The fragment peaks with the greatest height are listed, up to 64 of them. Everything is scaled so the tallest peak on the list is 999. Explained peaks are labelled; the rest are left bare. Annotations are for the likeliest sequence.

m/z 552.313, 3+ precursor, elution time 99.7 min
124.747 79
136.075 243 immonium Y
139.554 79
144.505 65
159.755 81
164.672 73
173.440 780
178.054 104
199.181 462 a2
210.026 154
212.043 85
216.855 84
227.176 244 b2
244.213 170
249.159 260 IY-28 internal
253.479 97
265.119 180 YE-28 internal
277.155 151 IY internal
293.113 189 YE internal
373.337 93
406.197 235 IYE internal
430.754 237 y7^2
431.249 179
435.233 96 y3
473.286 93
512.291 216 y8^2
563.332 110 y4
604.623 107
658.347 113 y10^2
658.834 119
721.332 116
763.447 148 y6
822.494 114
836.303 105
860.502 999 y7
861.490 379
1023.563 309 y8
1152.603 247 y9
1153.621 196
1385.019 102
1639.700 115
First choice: IIIYEYPSLKPYR
Certainty: 99%
Competing matches: -
Mods: none | Bonds covered: 8 of 12 | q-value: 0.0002 | Source protein: Cilia- and flagella-associated protein 44 (Cfap44, E9Q5M6) | Location: 197-209 | Organism: Mus musculus | Residues the ladder does not order: S8-L9, P11-R13

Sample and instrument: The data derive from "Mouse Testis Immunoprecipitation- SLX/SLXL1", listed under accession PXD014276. Taxon: Mus musculus. Recorded for this sample: material: testis lysate; treatment: SLX/SLXL1 antibody immunoprecipitation. Enzymatic digestion was performed using trypsin. How were the ions fragmented? By HCD.